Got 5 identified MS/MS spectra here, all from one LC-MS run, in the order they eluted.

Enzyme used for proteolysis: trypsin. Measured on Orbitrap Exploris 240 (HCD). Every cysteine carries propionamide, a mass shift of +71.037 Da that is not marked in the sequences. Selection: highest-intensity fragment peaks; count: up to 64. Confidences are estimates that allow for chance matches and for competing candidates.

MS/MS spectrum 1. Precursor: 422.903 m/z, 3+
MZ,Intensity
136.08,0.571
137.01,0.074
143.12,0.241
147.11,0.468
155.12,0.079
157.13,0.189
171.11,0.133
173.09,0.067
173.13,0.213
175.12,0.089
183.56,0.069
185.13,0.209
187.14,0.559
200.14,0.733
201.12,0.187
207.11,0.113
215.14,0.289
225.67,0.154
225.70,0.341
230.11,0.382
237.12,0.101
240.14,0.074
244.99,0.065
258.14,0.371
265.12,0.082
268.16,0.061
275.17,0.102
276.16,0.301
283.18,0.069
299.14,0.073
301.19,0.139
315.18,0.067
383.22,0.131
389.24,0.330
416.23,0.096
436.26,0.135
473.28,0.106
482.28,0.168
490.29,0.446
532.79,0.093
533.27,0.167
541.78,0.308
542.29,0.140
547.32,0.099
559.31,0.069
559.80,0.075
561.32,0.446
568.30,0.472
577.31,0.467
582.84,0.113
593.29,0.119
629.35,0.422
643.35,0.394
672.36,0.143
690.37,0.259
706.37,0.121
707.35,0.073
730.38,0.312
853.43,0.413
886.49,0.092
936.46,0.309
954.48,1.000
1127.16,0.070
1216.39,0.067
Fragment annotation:
147.11 → y1 +K
276.16 → y2 +E
389.24 → y3 +L
490.29 → y4 +T
561.32 → y5 +A
690.37 → y6 +E
853.43 → y7 +Y
954.48 → y8 +T
541.78 → y9(2+) +K
577.31 → y10(2+) +A
185.13 → b2 +IA
706.37 → b6
258.14 → y2-18
672.36 → y6-18
936.46 → y8-18
532.79 → y9-18(2+)
533.27 → y9-17(2+)
568.30 → y10-18(2+)
157.13 → a2
173.09 → int AT
187.14 → int TL-28
200.14 → int AK
215.14 → int TL
237.12 → int TY-28
265.12 → int TY
283.18 → int AKT-18
301.19 → int AKT
136.08 → imm. Y
Sequences that fit:
* IAKTYEATLEK: 99%
Modified residues: none; Theoretical neutral mass: 1265.6867 Da

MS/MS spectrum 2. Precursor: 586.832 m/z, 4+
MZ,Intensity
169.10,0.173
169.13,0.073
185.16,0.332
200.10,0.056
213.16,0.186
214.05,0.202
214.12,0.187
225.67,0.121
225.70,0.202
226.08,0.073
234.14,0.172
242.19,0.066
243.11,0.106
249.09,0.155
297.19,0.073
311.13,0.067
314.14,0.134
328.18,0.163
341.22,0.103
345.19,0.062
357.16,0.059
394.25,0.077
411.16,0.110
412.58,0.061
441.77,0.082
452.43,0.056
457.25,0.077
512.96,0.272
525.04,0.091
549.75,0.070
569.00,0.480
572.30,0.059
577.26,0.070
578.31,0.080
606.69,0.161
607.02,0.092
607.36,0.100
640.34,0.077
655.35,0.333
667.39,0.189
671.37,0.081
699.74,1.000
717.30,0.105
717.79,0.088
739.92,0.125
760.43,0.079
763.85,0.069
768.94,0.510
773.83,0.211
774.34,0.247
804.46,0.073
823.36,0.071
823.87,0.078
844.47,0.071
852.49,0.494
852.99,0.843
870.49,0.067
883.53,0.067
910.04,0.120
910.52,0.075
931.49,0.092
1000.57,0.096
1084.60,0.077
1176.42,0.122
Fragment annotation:
457.25 → y4
655.35 → y6 +PT
328.18 → y6(2+)
870.49 → y8 +SK
1084.60 → y10 +TI
768.94 → y14(2+)
512.96 → y14(3+)
804.46 → y15(2+) +A
852.99 → y16(2+) +P
569.00 → y16(3+)
606.69 → y17(3+) +L
214.12 → b2 +VN
640.34 → b6
760.43 → y14-17(2+)
844.47 → y16-17(2+)
1000.57 → y19-17(2+)
311.13 → b3-17
314.14 → int NQA
Sequences that fit:
* VNNQALPAPVQKTISKPTGQPR: 90%
Modified residues: none; Theoretical neutral mass: 2343.3023 Da

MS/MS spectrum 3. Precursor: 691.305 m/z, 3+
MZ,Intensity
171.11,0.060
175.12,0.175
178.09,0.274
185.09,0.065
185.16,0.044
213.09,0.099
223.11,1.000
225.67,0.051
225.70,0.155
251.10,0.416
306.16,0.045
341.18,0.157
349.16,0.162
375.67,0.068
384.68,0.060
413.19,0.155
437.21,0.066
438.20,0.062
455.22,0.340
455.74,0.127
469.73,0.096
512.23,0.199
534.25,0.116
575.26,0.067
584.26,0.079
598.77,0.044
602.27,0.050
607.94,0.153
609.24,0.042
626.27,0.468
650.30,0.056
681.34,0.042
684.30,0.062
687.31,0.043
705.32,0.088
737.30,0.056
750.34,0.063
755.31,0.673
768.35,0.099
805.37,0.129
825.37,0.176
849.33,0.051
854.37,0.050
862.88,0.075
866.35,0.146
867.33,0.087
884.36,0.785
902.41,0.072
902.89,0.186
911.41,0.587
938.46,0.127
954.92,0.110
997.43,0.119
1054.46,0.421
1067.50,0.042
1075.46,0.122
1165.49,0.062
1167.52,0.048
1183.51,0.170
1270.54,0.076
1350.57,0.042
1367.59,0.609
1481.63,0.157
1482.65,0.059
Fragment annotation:
175.12 → y1 +R
349.16 → y2 +C
512.23 → y3 +Y
626.27 → y4 +N
755.31 → y5 +E
884.36 → y6 +E
997.43 → y7 +L
1054.46 → y8 +G
1183.51 → y9 +E
1270.54 → y10 +S
1367.59 → y11 +P
684.30 → y11(2+)
1481.63 → y12 +N
805.37 → y13(2+) +K
862.88 → y14(2+) +D
911.41 → y15(2+) +P
607.94 → y15(3+)
954.92 → y16(2+) +S
251.10 → b2 +YS
705.32 → b6
1075.46 → b10
609.24 → y4-17
737.30 → y5-18
866.35 → y6-18
867.33 → y6-17
1165.49 → y9-18
1350.57 → y11-17
854.37 → y14-17(2+)
902.41 → y15-18(2+)
902.89 → y15-17(2+)
687.31 → b6-18
650.30 → b12-18(2+)
223.11 → a2
171.11 → int GL
185.09 → int SP
213.09 → int PD
341.18 → int PDK
455.22 → int PDKN
Sequences that fit:
* YSPDKNPSEGLEENYCR: 99%
Modified residues: only the fixed ones; Theoretical neutral mass: 2070.8953 Da

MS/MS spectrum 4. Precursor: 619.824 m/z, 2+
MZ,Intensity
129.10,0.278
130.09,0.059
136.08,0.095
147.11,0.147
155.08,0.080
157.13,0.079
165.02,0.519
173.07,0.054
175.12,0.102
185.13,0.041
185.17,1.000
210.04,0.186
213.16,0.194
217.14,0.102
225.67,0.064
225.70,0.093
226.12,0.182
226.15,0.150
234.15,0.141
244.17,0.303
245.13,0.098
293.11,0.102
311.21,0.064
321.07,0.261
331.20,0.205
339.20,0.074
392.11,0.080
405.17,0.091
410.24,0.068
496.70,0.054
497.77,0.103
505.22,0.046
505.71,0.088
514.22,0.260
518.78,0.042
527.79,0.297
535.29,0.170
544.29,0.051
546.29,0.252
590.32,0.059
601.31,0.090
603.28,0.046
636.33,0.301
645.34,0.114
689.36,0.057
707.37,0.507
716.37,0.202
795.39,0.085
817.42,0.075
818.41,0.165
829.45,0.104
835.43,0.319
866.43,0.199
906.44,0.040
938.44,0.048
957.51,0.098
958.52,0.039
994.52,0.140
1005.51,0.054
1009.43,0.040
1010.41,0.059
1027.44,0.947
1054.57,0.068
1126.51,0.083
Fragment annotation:
147.11 → y1 +K
234.15 → y2 +S
795.39 → y7
866.43 → y8 +A
994.52 → y9 +K
497.77 → y9(2+)
546.29 → y10(2+) +P
245.13 → b2 +FP
906.44 → b8
1005.51 → b9 +V
129.10 → y1-18
130.09 → y1-17
217.14 → a2
Sequences that fit:
* FPKADFAEVSK: 90%
Modified residues: none; Theoretical neutral mass: 1237.6343 Da
Probably co-isolated: ALPGALATSGQPR/2 at m/z 619.85, with y1 175.12, b2 185.13, b4 339.20, b5 410.24, y5 544.29, y6 645.34, y7 716.37, y8 829.45, y11 1054.57

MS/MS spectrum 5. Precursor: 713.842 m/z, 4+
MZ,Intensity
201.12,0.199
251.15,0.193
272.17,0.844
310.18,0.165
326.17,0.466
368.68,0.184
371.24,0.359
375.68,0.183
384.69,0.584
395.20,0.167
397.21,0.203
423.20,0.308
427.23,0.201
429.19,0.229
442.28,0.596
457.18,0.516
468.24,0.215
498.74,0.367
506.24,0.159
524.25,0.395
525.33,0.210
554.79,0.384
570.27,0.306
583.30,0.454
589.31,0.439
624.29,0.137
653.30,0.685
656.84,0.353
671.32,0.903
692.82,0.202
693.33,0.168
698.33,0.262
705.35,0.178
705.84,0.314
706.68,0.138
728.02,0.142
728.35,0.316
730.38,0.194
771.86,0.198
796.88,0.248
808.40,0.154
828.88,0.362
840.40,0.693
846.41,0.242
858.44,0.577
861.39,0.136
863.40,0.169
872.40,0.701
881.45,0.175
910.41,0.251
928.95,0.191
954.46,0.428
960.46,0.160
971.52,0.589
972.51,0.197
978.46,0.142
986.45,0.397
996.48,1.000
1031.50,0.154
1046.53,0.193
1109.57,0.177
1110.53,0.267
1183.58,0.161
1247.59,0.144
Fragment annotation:
272.17 → y2 +PR
371.24 → y3 +V
442.28 → y4 +A
589.31 → y5 +M(ox)
368.68 → y6(2+) +M(ox)
910.41 → y8 +SS
1110.53 → y10 +SL
1247.59 → y11 +H
624.29 → y11(2+)
692.82 → y12(2+) +H
728.35 → y13(2+) +A
771.86 → y14(2+) +S
828.88 → y15(2+) +N
872.40 → y16(2+) +S
928.95 → y17(2+) +L
986.45 → y18(2+) +D
728.02 → y20(3+) +PL
423.20 → b4
524.25 → b5 +T
671.32 → b6 +F
384.69 → b7(2+) +P
881.45 → b8 +L
996.48 → b9 +D
498.74 → b9(2+)
1109.57 → b10 +L
846.41 → y8-64
1046.53 → y10-64
1183.58 → y11-64
796.88 → y15-64(2+)
840.40 → y16-64(2+)
954.46 → y18-64(2+)
506.24 → b5-18
653.30 → b6-18
375.68 → b7-18(2+)
978.46 → b9-18
863.40 → b16-17(2+)
395.20 → a4
201.12 → int LS
251.15 → int IH
326.17 → int PLD
Sequences that fit:
* GDIHTFPLDLSNSAHHSLSSM(ox)M(ox)AVPR: 99%
Modified residues: oxidation on M21 and oxidation on M22; Theoretical neutral mass: 2851.3381 Da
Probably co-isolated: DFGHIQYVASYK/2 at m/z 714.35, with y2 310.18, y3 397.21, b4 457.18, y4 468.24, b5 570.27, y6 730.38, y7 858.44, b7 861.39, b8 960.46, y8 971.52